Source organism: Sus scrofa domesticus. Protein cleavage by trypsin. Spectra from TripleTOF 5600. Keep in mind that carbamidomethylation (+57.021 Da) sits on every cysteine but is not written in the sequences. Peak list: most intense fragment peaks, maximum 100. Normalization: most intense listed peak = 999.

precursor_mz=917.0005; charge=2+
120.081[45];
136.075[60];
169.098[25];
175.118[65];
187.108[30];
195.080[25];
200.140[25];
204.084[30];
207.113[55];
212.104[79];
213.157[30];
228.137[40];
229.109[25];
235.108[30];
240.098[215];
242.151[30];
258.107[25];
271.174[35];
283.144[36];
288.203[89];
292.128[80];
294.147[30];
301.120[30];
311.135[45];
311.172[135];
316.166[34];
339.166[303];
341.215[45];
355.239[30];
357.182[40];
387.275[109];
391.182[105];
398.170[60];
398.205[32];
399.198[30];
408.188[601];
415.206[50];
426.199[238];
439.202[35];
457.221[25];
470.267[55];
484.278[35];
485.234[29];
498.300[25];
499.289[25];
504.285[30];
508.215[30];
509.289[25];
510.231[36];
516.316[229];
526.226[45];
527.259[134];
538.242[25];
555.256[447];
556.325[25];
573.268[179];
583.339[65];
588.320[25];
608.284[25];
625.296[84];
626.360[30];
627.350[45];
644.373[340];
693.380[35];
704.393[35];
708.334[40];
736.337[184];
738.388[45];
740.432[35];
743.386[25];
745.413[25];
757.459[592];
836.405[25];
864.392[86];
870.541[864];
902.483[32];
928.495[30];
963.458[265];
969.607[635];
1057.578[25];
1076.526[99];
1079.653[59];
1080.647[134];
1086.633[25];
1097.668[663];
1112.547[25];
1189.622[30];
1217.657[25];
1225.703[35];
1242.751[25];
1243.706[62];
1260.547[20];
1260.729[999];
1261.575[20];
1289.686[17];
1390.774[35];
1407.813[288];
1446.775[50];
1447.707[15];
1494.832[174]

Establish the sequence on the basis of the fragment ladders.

The precursor's neutral mass is 1831.986 Da, given m/z 917.0005 and charge 2+.

y ladder, read from the C-terminal end, beginning with water plus a proton (19.018):
y1 175.118: +156.100 = R
y2 288.203: +113.085 = L/I
y3 387.275: +99.072 = V
y4 516.316: +129.041 = E
y5 644.373: +128.057 = Q
y6 757.459: +113.086 = L/I
y7 870.541: +113.082 = L/I
y8 969.607: +99.066 = V
y9 1097.668: +128.061 = Q
y10 1260.729: +163.061 = Y
y11 1407.813: +147.084 = F
y12 1494.832: +87.019 = S
Taking the last y ion from MH+ leaves 338.16 = an open gap

The b ions, taken from the N-terminus, build up from a proton (1.007):
b(n) 240.098: +239.091 = an open gap
b(n) 339.166: +99.068 = V
b(n) 426.199: +87.033 = S
b(n) 573.268: +147.069 = F
b(n) 736.337: +163.069 = Y
b(n) 864.392: +128.055 = Q
b(n) 963.458: +99.066 = V
b(n) 1076.526: +113.068 = L/I
b(n) 1189.622: +113.096 = L/I

Sequence with mass gaps: <gap 239.091>VSFYQVLLQEVLR. L = Leu or Ile.

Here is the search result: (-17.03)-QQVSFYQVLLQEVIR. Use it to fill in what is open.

- (-17.03)-QQ: calculated 239.091, observed 239.091
Calculated mass 1831.983 Da; observed 1831.986 Da.

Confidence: 99%
Interpreted peaks: y1 (175.118), y2 (288.203), y3 (387.275), y4 (516.316), y5 (644.373), y6 (757.459), y7 (870.541), y8 (969.607), y9 (1097.668), y10 (1260.729), y11 (1407.813), y11 2+ (704.393), y12 (1494.832), b2 (240.098), b3 (339.166), b4 (426.199), b5 (573.268), b6 (736.337), b7 (864.392), b8 (963.458), b9 (1076.526), b10 (1189.622), y2-NH3 (271.174), y4-H2O (498.300), y4-NH3 (499.289), y5-H2O (626.360), y5-NH3 (627.350), y6-NH3 (740.432), y9-H2O (1079.653), y9-NH3 (1080.647), y10-NH3 (1243.706), y11-NH3 (1390.774), b4-H2O (408.188), b5-H2O (555.256), a2 (212.104), a3 (311.172), a4 (398.205), a6 (708.334), int VS-H2O (169.098), int VS (187.108), int SF-CO (207.113), int SF (235.108), int LQ (242.151), int QE (258.107), int YQ (292.128), int SFY (398.170), int LLQE (484.278), int YQVL (504.285), int SFYQ (526.226), imm F (120.081), imm Y (136.075)